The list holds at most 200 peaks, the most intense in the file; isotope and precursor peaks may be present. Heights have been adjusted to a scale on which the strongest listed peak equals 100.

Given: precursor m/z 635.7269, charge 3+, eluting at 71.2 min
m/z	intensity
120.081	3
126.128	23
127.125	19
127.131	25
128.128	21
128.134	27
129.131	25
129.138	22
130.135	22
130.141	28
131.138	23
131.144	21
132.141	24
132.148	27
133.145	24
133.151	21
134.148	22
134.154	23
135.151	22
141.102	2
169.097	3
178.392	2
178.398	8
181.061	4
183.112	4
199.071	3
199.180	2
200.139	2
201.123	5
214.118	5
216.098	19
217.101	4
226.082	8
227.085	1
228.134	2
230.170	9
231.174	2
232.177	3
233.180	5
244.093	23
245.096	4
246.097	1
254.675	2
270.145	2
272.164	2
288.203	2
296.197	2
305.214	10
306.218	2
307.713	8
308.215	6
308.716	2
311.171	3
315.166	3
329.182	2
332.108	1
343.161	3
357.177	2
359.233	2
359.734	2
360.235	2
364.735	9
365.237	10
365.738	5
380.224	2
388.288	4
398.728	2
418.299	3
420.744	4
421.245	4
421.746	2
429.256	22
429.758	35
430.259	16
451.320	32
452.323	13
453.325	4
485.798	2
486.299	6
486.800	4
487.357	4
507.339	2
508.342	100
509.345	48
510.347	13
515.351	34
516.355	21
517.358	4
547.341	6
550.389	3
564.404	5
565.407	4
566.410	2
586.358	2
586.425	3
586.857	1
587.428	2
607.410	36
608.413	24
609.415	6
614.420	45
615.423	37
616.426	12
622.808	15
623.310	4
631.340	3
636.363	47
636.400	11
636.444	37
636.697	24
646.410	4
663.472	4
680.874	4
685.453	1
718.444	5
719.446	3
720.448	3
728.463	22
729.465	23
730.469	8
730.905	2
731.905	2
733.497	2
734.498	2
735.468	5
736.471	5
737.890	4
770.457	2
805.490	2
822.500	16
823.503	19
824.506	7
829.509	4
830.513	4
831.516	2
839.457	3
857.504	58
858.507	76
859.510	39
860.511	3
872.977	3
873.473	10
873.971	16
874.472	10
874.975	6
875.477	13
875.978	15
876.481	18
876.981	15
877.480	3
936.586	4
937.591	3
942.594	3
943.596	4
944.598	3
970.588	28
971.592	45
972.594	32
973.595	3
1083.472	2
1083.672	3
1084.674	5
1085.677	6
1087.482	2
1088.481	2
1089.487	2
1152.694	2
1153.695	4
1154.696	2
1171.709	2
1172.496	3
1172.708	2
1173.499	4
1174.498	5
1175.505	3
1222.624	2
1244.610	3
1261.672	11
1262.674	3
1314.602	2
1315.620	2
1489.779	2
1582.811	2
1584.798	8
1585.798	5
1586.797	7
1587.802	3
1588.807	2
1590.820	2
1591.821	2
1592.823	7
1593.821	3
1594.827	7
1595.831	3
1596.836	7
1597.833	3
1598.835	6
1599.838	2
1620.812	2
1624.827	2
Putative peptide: (tmtpro)-PLVNELISQVGK(tmtpro) (firm, 99%)
Modifications: a TMTpro tag on the N-terminus and a TMTpro tag on K12 | Molecular formula: C74[13C]14H151N17[15N]4O24 | Theoretical neutral mass: 1904.1592 Da | Precursor mass error: -0.2 ppm | Share of listed intensity explained: 48% | Bond coverage: 10 of 11 | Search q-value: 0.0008 | From protein: Pyrroline-5-carboxylate reductase (PRO3, P32263) | Position in protein: 160-171 | Observed mass: 1904.159 Da
Ions assigned: 508.34 [y2], 857.50 [b5], 509.35 [y2 iso1], 614.42 [b3], 607.41 [y3], 515.35 [b2], 451.32 [y1], 970.59 [b6], 130.14 [tag reporter], 132.15 [tag reporter], 128.13 [tag reporter], 127.13 [tag reporter], 129.13 [tag reporter], 608.41 [y3 iso1], 133.15 [tag reporter], 132.14 [tag reporter], 126.13 [tag reporter], 131.14 [tag reporter], 134.15 [tag reporter], 130.14 [tag reporter], 134.15 [tag reporter], 135.15 [tag reporter], 728.46 [b4], 129.14 [tag reporter], 128.13 [tag reporter], 131.14 [tag reporter], 516.36 [b2 iso1], 133.15 [tag reporter], 127.13 [tag reporter], 822.50 [y5], 452.32 [y1 iso1], 510.35 [y2 iso2], 305.21 [whole tag], 609.42 [y3 iso2], 718.44 [y4-NH3], 735.47 [y4], 453.33 [y1 iso2], 487.36 [a2], 830.51 [a5 iso1], 517.36 [b2 iso2], 829.51 [a5], 1083.67 [b7], 719.45 [y4-NH3 iso1], 942.59 [a6], 586.43 [a3], 311.17 [int(ISQ-H2O)], 343.16 [int(VNE)], 315.17 [int(SQV)], 720.45 [y4-NH3 iso2], 587.43 [a3 iso1], 254.68 [y2 2+], 831.52 [a5 iso2], 306.22 [whole tag iso1], 329.18 [int(ISQ)], 357.18 [int(NEL)], 1152.69 [b8-H2O]

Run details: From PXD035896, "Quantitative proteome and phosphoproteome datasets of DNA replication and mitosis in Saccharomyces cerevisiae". The sample is from Saccharomyces cerevisiae. Recorded for this sample: strain: W303; material: cells; genotype: wild type; medium: YEPD (yeast extract, peptone, glucose); method: TMT isobaric labelling. For digestion, trypsin was used. The experiment used HCD for fragmentation.